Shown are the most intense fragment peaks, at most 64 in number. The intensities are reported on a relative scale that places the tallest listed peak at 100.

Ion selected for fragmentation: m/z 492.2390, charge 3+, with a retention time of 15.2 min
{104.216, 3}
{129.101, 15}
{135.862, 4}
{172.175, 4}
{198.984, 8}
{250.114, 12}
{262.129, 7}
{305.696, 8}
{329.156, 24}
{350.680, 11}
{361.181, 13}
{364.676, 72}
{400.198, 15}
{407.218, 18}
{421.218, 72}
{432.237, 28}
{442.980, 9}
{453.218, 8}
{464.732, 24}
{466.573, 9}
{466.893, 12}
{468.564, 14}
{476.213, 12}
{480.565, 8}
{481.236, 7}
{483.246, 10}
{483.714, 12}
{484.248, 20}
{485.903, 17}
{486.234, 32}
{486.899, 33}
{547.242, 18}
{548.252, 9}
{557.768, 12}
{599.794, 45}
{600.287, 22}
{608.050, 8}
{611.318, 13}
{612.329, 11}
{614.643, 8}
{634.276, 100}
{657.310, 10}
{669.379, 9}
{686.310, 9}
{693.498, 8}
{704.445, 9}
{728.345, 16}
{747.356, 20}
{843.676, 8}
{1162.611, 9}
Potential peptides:
#1 AERYHAISADGER (99%)
Chemical formula: C61H95N21O22
Calculated monoisotopic mass: 1473.6961 Da
Precursor error: -0.6 ppm
Share of listed intensity explained: 48%
Cleavages seen: 6 of 12
Neutral mass: 1473.695 Da
Annotated peaks: b(5)^2+ at 329.156; y(3) at 361.181; b(6)^2+ at 364.676; b(7)^2+ at 421.218; b(8)^2+ at 464.732; y(4) at 476.213; p-H2O^3+ at 486.234; y(5) at 547.242; b(10)^2+ at 557.768; y(6) at 634.276; b(5) at 657.310; b(6) at 728.345; y(7) at 747.356

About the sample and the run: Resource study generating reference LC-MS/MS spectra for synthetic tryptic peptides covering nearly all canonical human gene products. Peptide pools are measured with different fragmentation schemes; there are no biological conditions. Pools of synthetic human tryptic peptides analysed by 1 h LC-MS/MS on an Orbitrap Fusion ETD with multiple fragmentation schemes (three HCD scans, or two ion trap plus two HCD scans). Dissociation method: HCD. Material: synthetic peptides.